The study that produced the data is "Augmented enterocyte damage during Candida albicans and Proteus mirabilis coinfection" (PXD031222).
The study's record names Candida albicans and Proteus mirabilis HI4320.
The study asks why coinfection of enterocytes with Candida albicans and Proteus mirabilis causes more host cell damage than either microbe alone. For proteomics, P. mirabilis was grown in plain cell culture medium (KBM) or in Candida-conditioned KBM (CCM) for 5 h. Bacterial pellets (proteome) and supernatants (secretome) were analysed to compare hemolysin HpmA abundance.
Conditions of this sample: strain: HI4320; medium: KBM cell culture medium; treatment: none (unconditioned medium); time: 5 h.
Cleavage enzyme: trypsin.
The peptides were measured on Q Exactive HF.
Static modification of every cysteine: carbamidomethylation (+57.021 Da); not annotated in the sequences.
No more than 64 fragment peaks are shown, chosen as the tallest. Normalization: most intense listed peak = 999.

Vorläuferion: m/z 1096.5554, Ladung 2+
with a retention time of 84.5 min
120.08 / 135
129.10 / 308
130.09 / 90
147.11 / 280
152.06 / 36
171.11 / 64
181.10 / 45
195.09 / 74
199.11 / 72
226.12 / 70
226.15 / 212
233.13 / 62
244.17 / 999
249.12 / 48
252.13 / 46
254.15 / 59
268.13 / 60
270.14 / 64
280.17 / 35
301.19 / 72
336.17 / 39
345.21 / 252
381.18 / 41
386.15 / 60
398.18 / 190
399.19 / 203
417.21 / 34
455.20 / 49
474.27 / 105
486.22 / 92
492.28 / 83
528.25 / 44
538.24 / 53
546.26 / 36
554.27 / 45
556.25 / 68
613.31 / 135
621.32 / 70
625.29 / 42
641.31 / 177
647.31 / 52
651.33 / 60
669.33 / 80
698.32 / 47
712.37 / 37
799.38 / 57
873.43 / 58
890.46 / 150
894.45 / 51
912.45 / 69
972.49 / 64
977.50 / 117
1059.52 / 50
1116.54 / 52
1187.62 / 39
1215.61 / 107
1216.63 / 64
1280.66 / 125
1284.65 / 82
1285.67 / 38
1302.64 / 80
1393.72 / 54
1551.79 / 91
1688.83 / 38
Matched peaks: 147.11 -> y1; 244.17 -> y2; 345.21 -> y3; 492.28 -> y4; 621.32 -> y5; 890.46 -> y8; 977.50 -> y9; 1280.66 -> y12; 1393.72 -> y13; 1551.79 -> y15; 641.31 -> b5; 698.32 -> b6; 799.38 -> b7; 912.45 -> b8; 1116.54 -> b10; 1215.61 -> b11; 1302.64 -> b12; 129.10 -> y1-H2O; 130.09 -> y1-NH3; 226.15 -> y2-H2O; 474.27 -> y4-H2O; 873.43 -> y8-NH3; 1059.52 -> y10-NH3; 226.12 -> b2-H2O; 894.45 -> b8-H2O; 1284.65 -> b12-H2O; 613.31 -> a5; 1187.62 -> a11; 171.11 -> internal-IG; 181.10 -> internal-PT-H2O; 195.09 -> internal-HG; 199.11 -> internal-PT; 249.12 -> internal-FT; 252.13 -> internal-PTA-H2O; 270.14 -> internal-PTA; 398.18 -> internal-PYH; 399.19 -> internal-PTAE; 455.20 -> internal-PYHG; 546.26 -> internal-PTAEF; 556.25 -> internal-PYHGT; 647.31 -> internal-PTAEFT; 669.33 -> internal-PYHGTI; 120.08 -> imm F
Call: DKPYHGTIGFVSPTAEFTPK
Estimated confidence: firm
Theoretical neutral mass: 2191.0950 Da
Cleavages seen: 12 of 19
Order taken from the database: D1-H5, G9-F10, P13-A15